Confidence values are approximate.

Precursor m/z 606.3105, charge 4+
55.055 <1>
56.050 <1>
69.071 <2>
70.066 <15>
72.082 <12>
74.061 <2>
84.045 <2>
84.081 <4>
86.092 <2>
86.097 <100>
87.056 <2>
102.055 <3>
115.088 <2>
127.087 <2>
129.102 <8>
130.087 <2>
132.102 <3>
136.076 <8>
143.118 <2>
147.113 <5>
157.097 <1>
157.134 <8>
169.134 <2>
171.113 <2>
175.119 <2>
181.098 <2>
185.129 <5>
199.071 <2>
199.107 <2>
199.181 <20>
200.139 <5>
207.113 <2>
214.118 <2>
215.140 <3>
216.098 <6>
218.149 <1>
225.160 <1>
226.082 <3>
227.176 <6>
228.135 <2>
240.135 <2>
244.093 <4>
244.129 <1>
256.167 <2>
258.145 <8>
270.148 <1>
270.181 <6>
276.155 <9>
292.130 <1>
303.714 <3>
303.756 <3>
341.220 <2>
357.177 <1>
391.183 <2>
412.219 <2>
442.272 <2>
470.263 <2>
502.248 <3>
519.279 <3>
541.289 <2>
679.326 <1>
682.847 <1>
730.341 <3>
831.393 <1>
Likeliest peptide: IINEPTAASLAYGMDKLDKDEK
P(correct): 0.90
Modifications: none
Theoretical neutral mass: 2421.2097 Da
Bonds covered: 7 of 21
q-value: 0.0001
Precursor neutral mass: 2421.213 Da
Order not shown by the fragments: P5-D18
What each peak is: immonium P at 70.066; y1^2+ at 74.061; immonium E-18 at 84.045; immonium K-17 at 84.081; immonium L/I at 86.097; immonium N at 87.056; immonium E at 102.055; y1-18 at 129.102; y1-17 at 130.087; immonium Y at 136.076; y1 at 147.113; LA-28 internal at 157.134; PT-28 internal at 171.113; PT-18 internal at 181.098; LA internal at 185.129; PT internal at 199.107; a2 at 199.181; IN-28 internal at 200.139; NE-28 internal at 216.098; NE-18 internal at 226.082; b2 at 227.176; IN internal at 228.135; NE internal at 244.093; DK internal at 244.129; y2-18 at 258.145; PTA internal at 270.148; y2 at 276.155; AYG internal at 292.130; b3 at 341.220; INE internal at 357.177; y3 at 391.183; b4 at 470.263; y4-17 at 502.248; y4 at 519.279

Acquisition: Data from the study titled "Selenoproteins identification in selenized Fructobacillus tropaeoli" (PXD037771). The sample comes from Fructobacillus tropaeoli. Sample conditions: strain: CRL 2034; material: cell-free extract; medium: MRSf; time: 24 h growth; extract: size-exclusion chromatography selenium peak fraction, trypsin digest. Protease for the digest: trypsin. Run on Q Exactive HF, fragmented with HCD.